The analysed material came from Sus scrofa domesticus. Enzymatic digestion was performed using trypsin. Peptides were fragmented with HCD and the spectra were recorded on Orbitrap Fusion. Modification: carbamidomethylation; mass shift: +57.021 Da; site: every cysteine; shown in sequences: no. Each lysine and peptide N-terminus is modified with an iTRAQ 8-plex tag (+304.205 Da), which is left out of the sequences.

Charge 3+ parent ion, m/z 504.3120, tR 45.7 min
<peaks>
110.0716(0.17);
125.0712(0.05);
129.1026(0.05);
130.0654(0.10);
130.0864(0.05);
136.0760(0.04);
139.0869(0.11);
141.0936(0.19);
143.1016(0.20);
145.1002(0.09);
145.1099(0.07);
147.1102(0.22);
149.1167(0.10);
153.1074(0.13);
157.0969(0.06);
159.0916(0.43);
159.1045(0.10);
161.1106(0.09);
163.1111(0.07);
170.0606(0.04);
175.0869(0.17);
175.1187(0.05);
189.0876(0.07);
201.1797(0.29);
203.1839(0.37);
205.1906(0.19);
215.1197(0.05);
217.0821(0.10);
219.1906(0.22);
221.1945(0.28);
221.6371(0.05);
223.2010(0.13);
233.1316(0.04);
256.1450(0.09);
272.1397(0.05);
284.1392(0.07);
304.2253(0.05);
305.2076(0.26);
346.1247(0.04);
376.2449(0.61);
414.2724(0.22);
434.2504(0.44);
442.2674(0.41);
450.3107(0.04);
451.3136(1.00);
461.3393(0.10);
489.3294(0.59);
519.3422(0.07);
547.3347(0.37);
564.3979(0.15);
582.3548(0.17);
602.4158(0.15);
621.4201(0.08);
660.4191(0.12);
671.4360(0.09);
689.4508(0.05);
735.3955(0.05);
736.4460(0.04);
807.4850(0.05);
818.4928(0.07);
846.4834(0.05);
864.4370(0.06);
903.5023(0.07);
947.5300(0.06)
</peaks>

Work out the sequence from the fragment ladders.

The neutral mass calculated from the precursor m/z 504.3120 and charge 3+ is 1509.914 Da.

b-ion ladder, read starting at the N-terminus, from a single proton (1.007):
b1 376.2449: +375.2376 = A with the terminal +304.21
b2 489.3294: +113.0845 = L/I
b3 602.4158: +113.0864 = L/I
b4 689.4508: +87.0350 = S
b5 818.4928: +129.0420 = E
b6 947.5300: +129.0372 = E
Final b -> MH+ less water: 545.38 = perhaps K(+304.21) + L/I (order unknown)

What the steps support is ALLSEE[545.38]; they leave the rest open. Mass does not tell L from I, so L stands for either.

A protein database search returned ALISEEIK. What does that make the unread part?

545.38 = IK[iTRAQ8plex] (calculated 545.384)
The whole peptide comes to 1509.923 Da, against 1509.914 measured.

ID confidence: high
What each peak is:
  451.3136 y1
  564.3979 y2
  376.2449 b1
  489.3294 b2
  602.4158 b3
  689.4508 b4
  818.4928 b5
  947.5300 b6
  671.4360 b4-H2O
  461.3393 a2
  346.1247 SEE internal